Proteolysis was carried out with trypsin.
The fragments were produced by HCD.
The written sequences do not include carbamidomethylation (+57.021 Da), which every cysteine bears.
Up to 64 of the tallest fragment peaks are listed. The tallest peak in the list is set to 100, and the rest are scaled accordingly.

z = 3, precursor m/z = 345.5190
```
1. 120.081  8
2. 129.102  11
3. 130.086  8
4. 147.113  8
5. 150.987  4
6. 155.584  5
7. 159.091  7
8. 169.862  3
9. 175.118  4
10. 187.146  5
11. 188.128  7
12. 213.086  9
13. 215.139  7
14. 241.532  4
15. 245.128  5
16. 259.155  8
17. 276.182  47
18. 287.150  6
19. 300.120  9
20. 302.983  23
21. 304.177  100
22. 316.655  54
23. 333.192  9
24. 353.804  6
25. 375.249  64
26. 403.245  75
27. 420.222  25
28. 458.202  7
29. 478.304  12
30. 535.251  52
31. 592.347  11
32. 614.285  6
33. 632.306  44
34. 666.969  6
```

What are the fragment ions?
147.113 y1 +K
333.192 y2 +W
420.222 y3 +S
535.251 y4 +D
632.306 y5 +P
316.655 y5 2+
304.177 b2 +RF
403.245 b3 +V
129.102 y1-H2O
130.086 y1-NH3
287.150 b2-NH3
276.182 a2
375.249 a3
213.086 int. PD
300.120 int. PDS
120.081 imm(F)
159.091 imm(W)

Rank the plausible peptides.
{"RFVPDSWK": "very high"}